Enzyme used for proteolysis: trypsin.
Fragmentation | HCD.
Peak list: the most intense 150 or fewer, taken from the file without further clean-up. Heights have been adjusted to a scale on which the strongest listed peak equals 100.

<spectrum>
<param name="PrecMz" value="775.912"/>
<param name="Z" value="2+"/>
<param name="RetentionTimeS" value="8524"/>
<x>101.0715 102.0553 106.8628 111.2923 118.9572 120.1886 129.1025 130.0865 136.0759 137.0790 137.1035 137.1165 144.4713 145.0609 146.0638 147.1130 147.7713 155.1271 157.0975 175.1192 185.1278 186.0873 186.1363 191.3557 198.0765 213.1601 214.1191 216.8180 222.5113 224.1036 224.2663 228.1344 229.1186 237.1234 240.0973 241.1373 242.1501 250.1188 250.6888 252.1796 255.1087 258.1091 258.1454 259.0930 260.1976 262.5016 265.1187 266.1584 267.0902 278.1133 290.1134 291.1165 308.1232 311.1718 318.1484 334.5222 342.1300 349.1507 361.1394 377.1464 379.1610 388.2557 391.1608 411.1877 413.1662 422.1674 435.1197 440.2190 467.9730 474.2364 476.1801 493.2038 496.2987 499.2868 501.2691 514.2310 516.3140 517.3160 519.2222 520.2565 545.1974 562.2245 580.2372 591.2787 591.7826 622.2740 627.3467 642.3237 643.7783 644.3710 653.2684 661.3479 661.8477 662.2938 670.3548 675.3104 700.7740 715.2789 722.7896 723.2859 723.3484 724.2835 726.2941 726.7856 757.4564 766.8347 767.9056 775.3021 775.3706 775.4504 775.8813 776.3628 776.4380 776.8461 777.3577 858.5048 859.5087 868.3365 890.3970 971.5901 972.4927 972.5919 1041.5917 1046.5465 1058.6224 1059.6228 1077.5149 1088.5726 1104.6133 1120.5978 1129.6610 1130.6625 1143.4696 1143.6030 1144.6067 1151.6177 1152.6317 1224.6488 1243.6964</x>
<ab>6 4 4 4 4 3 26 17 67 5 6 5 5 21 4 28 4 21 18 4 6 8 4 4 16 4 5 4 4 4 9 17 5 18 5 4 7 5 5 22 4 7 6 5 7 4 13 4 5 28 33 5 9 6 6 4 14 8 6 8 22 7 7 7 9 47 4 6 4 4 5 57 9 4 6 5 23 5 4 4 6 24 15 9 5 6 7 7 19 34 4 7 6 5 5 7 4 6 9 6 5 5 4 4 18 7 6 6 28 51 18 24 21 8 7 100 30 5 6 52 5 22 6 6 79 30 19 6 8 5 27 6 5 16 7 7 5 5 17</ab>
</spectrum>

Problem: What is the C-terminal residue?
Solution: Lysine, written K.

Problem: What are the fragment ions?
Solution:
147.11: y1 +K
260.20: y2 +L
388.26: y3 +Q
516.31: y4 +Q
644.37: y5 +Q
757.46: y6 +L
858.50: y7 +T
971.59: y8 +I
1058.62: y9 +S
1129.66: y10 +A
1243.70: y11 +N
145.06: b1 +[Carbamyl]-T
308.12: b2 +Y
422.17: b3 +N
493.20: b4 +A
580.24: b5 +S
129.10: y1-H2O
130.09: y1-NH3
499.29: y4-NH3
627.35: y5-NH3
1041.59: y9-NH3
290.11: b2-H2O
476.18: b4-NH3
562.22: b5-H2O
675.31: b6-H2O
186.09: internal NA
242.15: internal LQ
250.12: internal YN-CO
278.11: internal YN
349.15: internal YNA
101.07: Imm-Q
136.08: Imm-Y
137.08: Imm-Y iso1
146.06: b1 iso1
291.12: b2-H2O iso1
517.32: y4 iso1
859.51: y7 iso1
972.59: y8 iso1
1059.62: y9 iso1
1130.66: y10 iso1

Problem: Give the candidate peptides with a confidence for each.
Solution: [Carbamyl]-TYNASITLQQQLK - almost certain, 99%

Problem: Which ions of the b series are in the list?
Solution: b1, b2, b3, b4 and b5.

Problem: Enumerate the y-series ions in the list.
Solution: y1, y2, y3, y4, y5, y6, y7, y8, y9, y10 and y11.

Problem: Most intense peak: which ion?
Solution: The m/z 858.5048 peak is y7, meaning the last 7 residues (TLQQQLK), charge 1+.

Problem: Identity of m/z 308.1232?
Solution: For m/z 308.1232, the assignment is b2: the first 2 residues (TY), charge 1+.